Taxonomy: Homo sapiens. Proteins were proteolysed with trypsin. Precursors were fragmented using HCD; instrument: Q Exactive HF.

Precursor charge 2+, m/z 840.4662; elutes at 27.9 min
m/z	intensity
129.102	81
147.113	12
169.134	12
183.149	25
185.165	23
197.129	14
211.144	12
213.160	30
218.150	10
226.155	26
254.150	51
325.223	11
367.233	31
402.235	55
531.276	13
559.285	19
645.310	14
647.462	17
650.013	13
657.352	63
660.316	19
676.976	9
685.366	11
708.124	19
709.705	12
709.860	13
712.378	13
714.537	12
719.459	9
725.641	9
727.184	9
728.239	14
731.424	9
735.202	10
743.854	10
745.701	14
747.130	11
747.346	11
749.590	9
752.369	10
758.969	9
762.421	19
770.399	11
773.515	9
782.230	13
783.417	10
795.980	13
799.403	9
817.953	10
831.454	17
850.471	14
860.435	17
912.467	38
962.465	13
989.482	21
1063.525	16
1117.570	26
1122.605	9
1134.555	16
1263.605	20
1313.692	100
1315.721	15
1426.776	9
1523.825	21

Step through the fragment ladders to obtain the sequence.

Neutral precursor mass: 1678.918 Da, from m/z 840.4662 at charge 2+.

y ladder, read from the C-terminal end, beginning with water plus a proton (19.018):
y1 147.113: +128.095 = K
y2 218.150: +71.037 = A
y4 402.235: +184.085 = possibly P + S (order not shown)
y5 531.276: +129.041 = E
y6 660.316: +129.040 = E
y8 860.435: +200.119 = possibly L/I + S, or T + V (order not shown)
y9 989.482: +129.047 = E
y10 1117.570: +128.088 = K
y12 1313.692: +196.122 = possibly P + V (order not shown)
y13 1426.776: +113.084 = L/I
y14 1523.825: +97.049 = P
Whole peptide (MH+) minus the last y ion: 156.10 = V with the terminal +57.02

Stepping through the b ions from the N-terminus, beginning from a proton (1.007):
b2 254.150: +253.143 = possibly P + R (order not shown)
b3 367.233: +113.083 = L/I

These singly charged ions give only part of the sequence: [Carbamidomethyl]-VPL[196.122]KE[200.119]EE[184.085]AK. Read L as L or I.

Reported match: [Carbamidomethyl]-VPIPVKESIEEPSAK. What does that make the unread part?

The gap of 196.122 is PV, calculated 196.121.
The gap of 200.119 is SI, calculated 200.116.
The gap of 184.085 is PS, calculated 184.085.
The peptide's calculated mass is 1678.914 Da.

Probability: 85%
Matched peaks: y1 at 147.11, y2 at 218.15, y4 at 402.24, y5 at 531.28, y6 at 660.32, y8 at 860.44, y9 at 989.48, y10 at 1117.57, y10(2+) at 559.29, y12 at 1313.69, y12(2+) at 657.35, y13 at 1426.78, y14 at 1523.83, y14(2+) at 762.42, b2 at 254.15, b3 at 367.23, a1 at 129.10, a2 at 226.16, precursor-H2O(2+) at 831.45, internal PV-CO at 169.13, internal PI-CO at 183.15, internal PV at 197.13, internal PI at 211.14, internal PVK at 325.22